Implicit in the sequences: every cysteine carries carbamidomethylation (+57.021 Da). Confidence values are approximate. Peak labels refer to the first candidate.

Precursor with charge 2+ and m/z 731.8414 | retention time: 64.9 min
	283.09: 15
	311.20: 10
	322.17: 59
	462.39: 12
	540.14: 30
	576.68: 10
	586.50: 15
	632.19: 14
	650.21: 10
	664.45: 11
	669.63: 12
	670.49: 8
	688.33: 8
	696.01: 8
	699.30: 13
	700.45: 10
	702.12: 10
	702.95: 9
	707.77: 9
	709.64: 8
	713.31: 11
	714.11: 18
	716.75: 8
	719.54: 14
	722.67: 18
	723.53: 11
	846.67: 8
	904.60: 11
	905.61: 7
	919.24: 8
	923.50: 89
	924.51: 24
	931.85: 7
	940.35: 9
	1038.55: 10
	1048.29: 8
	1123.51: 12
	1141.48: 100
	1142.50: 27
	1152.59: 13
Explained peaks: 322.17 y2+ +FR, 923.50 y7+, 462.39 y7++, 1038.55 y8+ +D, 1152.59 y9+ +N, 311.20 b2+ +YF, 540.14 b4+ +ND, 1141.48 b9+, 1123.51 b9-H2O+, 283.09 a2+, 722.67 precursor-H2O++, 924.51 y7+ iso1, 1142.50 b9+ iso1
Likeliest peptide: YFNDPNFKDFR (confident)
Matched intensity: 60%; Cleavages seen: 4 of 10; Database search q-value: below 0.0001; Protein match: phosphoglycerate mutase (2,3-diphosphoglycerate-dependent) (NWMN_0367, A0A0H3K6X8); Location: 108-118; Organism: Staphylococcus aureus; Residues whose order the peaks leave open: Y1-F2, P5-D9, F10-R11

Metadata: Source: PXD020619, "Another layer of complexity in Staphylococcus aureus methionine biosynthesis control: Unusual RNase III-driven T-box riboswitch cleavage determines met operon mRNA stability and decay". Origin (species): Staphylococcus aureus subsp. aureus str. Newman. Recorded for this sample: strain: Newman; material: cells; medium: chemically defined medium without methionine; treatment: methionine addition after methionine deprivation; dose: 10 mM methionine; time: 240 min after methionine addition; method: Orbitrap Elite, label-free. Cleaved with trypsin. The peptide ions were fragmented by CID. MS2 resolution: low (0.5 m/z tolerance).